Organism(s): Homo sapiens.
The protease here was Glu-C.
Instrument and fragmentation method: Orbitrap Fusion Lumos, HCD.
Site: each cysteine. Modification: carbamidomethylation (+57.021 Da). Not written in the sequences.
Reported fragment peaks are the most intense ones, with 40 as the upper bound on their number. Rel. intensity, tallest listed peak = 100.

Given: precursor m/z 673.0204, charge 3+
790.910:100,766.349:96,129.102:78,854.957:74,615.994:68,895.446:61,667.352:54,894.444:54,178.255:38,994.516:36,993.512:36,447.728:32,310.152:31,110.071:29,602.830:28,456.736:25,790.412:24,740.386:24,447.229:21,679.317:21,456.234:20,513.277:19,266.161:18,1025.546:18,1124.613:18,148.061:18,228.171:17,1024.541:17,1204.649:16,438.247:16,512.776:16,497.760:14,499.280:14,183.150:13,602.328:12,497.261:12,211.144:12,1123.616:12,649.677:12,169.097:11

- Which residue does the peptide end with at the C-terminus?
  E, glutamate.

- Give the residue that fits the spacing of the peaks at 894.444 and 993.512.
  The spacing comes out at 99.068. That corresponds to valine (V), residue mass 99.068.

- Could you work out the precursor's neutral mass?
  In daltons, 2016.039, from (m/z − 1.00728) × 3.

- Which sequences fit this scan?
  ATHKTSTSPIVKSFNRNE - almost certain, 99%

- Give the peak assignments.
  {"148.061": "y1", "679.317": "y5", "766.349": "y6", "894.444": "y7", "447.728": "y7^2", "993.512": "y8", "497.261": "y8^2", "602.328": "y10^2", "790.412": "y14^2", "310.152": "b3", "438.247": "b4", "456.234": "b9^2", "1024.541": "b10", "512.776": "b10^2", "1123.616": "b11", "447.229": "b9-H2O^2", "667.352": "parent-NH3^3", "183.150": "int(PI-CO)", "211.144": "int(PI)", "228.171": "int(VK)", "266.161": "int(HK)", "110.071": "Imm-H", "497.760": "y8^2 isotope", "513.277": "b10^2 isotope", "895.446": "y7 isotope", "994.516": "y8 isotope", "1025.546": "b10 isotope"}

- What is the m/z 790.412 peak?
  m/z 790.412 is y14^2: the last 14 residues (TSTSPIVKSFNRNE), charge 2+.

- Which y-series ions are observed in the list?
  y1, y5, y6, y7, y8, y10 and y14.